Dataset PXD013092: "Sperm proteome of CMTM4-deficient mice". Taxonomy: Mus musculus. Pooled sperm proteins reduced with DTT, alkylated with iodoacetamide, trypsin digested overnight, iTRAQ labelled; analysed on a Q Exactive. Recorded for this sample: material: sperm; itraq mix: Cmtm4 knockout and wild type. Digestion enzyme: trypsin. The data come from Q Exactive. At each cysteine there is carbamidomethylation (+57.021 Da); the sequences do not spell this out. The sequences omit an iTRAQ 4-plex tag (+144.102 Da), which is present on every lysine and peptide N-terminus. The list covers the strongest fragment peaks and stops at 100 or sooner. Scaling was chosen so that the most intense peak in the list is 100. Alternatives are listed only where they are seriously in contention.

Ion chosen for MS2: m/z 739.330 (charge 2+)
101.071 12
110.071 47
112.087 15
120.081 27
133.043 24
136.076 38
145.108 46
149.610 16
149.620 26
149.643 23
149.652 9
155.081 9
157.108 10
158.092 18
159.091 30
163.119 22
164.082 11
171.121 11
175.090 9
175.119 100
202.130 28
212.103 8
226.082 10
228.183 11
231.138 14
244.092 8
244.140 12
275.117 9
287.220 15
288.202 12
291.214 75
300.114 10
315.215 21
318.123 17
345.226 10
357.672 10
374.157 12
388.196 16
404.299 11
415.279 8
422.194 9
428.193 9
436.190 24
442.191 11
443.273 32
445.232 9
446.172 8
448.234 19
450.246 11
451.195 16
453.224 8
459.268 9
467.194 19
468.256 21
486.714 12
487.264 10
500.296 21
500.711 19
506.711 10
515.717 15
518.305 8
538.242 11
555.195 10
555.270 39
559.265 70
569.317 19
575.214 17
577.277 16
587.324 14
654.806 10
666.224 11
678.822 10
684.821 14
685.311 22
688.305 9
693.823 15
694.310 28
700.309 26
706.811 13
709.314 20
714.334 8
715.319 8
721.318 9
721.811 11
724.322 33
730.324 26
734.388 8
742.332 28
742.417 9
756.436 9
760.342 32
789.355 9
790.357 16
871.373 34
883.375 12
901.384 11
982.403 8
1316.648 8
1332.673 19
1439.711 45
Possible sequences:
#1 GLQGSFEELCR with a calcium ion in place of two protons (+37.947 Da) (unlocalised) - highly likely, 90%
Protein: Long-chain-fatty-acid--CoA ligase 1 (Acsl1, P41216) | Position in protein: 617-627 | Species: Mus musculus
Identified fragments:
101.071  Q immonium
112.087  R-NH3 immonium
120.081  F immonium
133.043  C(cam) immonium
145.108  intact tag
157.108  y1-H2O
158.092  y1-NH3
175.119  y1
202.130  b1
287.220  a2
315.215  b2
318.123  y2-NH3
415.279  a3
443.273  b3
446.172  y6^2
448.234  y3
500.296  b4
559.265  y4-H2O
569.317  b5-H2O
577.277  y4
587.324  b5
730.324  precursor-H2O^2
883.375  b7-H2O
901.384  b7